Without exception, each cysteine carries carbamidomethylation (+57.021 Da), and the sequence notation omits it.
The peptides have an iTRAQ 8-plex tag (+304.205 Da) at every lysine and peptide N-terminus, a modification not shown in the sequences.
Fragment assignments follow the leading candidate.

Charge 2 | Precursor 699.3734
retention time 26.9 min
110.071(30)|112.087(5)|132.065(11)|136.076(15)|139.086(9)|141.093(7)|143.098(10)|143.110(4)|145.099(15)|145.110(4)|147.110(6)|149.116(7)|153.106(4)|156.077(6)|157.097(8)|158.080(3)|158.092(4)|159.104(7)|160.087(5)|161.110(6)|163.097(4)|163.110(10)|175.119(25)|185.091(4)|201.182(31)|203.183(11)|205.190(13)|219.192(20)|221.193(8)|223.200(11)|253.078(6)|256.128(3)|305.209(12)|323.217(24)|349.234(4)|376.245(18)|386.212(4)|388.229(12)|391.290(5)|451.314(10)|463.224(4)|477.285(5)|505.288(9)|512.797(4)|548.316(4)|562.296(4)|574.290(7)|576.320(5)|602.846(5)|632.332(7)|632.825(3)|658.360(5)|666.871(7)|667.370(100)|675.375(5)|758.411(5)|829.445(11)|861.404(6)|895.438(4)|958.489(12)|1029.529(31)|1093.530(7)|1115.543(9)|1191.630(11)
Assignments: 667.37 parent-CH4SO++; 175.12 y_1+; 376.25 b_1+; 305.21 tag ion; 958.49 y_10-CH4SO+; 829.45 y_9-CH4SO+; 505.29 b_2+; 658.36 y_7-NH3+; 758.41 y_8-CH4SO+; 576.32 b_3+; 675.38 y_7+; 112.09 R-NH3 immonium; 158.09 y_1-NH3+; 562.30 y_6+; 463.22 y_5+
Rank 1: AEAM[Oxidation]LVSSGGR
Match probability: 90%
Precursor error: +2.5 ppm; Explained intensity: 33%; Protein's organism: Penaeus vannamei; Observed mass: 1396.732 Da; Peptide ends: one end was not made by the enzyme; Residues the ladder does not order: S7-G10

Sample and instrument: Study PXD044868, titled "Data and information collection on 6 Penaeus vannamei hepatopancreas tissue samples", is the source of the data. Sampled organism(s): Penaeus vannamei. Recorded for this sample: material: hepatopancreas; treatment: white spot syndrome virus infection; time: 12 h post infection. Enzyme used for proteolysis: trypsin. Instrument used: Q Exactive HF.